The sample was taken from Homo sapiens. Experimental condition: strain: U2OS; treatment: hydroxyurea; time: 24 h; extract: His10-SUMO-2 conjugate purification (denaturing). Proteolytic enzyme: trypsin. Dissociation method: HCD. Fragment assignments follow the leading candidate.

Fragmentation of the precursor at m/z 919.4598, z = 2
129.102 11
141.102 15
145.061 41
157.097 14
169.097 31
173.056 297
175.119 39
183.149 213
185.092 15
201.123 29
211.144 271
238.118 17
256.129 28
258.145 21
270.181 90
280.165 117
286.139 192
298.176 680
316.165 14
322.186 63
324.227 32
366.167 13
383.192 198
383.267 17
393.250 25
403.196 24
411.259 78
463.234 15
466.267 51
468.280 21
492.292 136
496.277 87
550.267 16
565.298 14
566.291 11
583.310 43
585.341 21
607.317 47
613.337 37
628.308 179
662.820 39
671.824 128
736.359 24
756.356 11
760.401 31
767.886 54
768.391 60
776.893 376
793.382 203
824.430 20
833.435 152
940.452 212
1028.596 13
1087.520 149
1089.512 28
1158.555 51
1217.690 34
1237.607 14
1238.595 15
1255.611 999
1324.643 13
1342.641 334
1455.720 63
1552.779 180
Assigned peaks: 175.119 -> y1 | 322.186 -> y2 | 492.292 -> y4 | 607.317 -> y5 | 736.359 -> y6 | 793.382 -> y7 | 940.452 -> y8 | 1087.520 -> y9 | 1158.555 -> y10 | 1255.611 -> y11 | 628.308 -> y11^2+ | 1342.641 -> y12 | 671.824 -> y12^2+ | 1455.720 -> y13 | 1552.779 -> y14 | 776.893 -> y14^2+ | 833.435 -> y15^2+ | 173.056 -> b1 | 286.139 -> b2 | 383.192 -> b3 | 496.277 -> b4 | 583.310 -> b5 | 1237.607 -> y11-18 | 662.820 -> y12-18^2+ | 767.886 -> y14-18^2+ | 824.430 -> y15-18^2+ | 565.298 -> b5-18 | 145.061 -> a1 | 258.145 -> a2 | 468.280 -> a4 | 141.102 -> int(PA-28) | 157.097 -> int(SP-28) | 169.097 -> int(PA) | 183.149 -> int(LP-28) | 185.092 -> int(SP) | 201.123 -> int(LS) | 211.144 -> int(LP) | 238.118 -> int(SPA-18) | 256.129 -> int(SPA) | 280.165 -> int(PLS-18) | 298.176 -> int(PLS) | 316.165 -> int(PAF) | 324.227 -> int(LPL) | 403.196 -> int(SPAF) | 411.259 -> int(LPLS) | 463.234 -> int(PAFF) | 466.267 -> int(PLSPA) | 613.337 -> int(PLSPAF) | 768.391 -> y14-18^2+ M+1
Top hit: [+43.0058]-ELPLSPAFFGEDGIFR
Probability: 99%
Mass error: +0.2 ppm | Source protein: Pre-B-cell leukemia transcription factor-interacting protein 1 (PBXIP1, Q96AQ6) | Location: 635-650 | Taxon: Homo sapiens | Neutral mass: 1836.905 Da | Stretches of unproven order: G13-I14